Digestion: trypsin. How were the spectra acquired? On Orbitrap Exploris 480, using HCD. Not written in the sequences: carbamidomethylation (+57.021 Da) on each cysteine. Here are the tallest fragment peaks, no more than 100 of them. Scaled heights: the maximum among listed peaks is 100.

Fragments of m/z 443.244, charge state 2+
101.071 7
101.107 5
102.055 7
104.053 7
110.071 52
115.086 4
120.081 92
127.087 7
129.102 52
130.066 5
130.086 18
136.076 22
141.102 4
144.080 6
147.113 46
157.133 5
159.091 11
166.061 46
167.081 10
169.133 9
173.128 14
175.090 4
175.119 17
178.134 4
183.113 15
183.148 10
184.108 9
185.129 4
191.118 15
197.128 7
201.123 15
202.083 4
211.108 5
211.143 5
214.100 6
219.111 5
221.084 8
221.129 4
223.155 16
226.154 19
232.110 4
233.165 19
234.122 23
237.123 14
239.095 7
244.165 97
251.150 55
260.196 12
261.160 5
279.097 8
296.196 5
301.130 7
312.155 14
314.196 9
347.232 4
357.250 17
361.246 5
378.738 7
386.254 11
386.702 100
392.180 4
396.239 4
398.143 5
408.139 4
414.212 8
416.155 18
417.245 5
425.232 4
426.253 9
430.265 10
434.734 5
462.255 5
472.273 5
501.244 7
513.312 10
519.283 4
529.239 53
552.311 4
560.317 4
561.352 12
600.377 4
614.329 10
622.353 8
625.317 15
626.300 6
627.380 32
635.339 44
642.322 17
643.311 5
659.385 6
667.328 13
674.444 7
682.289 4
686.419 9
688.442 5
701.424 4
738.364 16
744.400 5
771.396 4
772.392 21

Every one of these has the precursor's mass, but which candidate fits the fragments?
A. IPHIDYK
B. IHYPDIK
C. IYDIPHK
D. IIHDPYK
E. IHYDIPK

E; IHYDIPK. The counts of b and y ions that match are 4 for A, 9 for B, 4 for C, 3 for D and 11 for E.

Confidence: high
Assigned peaks: 147.113 is y1; 244.165 is y2; 357.250 is y3; 472.273 is y4; 635.339 is y5; 772.392 is y6; 386.702 is y6^2; 251.150 is b2; 414.212 is b3; 529.239 is b4; 642.322 is b5; 129.102 is y1-H2O; 130.086 is y1-NH3; 226.154 is y2-H2O; 223.155 is a2; 501.244 is a4; 614.329 is a5; 434.734 is precursor-NH3^2; 183.148 is int. IP-CO; 211.143 is int. IP; 279.097 is int. YD; 301.130 is int. HY; 392.180 is int. YDI; 416.155 is int. HYD; 101.107 is immonium K; 110.071 is immonium H; 136.076 is immonium Y